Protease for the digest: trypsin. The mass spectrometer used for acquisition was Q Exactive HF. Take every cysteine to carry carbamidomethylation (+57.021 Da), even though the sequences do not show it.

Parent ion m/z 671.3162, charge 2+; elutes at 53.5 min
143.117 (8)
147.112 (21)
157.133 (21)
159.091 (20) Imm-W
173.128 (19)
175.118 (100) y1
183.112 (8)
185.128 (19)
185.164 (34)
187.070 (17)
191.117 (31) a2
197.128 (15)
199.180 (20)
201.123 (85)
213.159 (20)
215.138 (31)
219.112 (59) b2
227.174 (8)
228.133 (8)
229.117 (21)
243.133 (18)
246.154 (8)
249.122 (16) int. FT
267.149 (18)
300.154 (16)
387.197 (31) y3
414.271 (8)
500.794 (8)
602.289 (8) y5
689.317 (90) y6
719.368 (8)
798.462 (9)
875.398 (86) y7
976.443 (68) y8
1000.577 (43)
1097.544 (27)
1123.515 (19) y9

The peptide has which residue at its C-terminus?
Arginine [R].

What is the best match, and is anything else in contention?
FAFTWSSQPDR
Est. probability: 0.99

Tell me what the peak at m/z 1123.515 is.
m/z 1123.515: y9, the last 9 residues (FTWSSQPDR), charge 1+.

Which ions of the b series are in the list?
b2.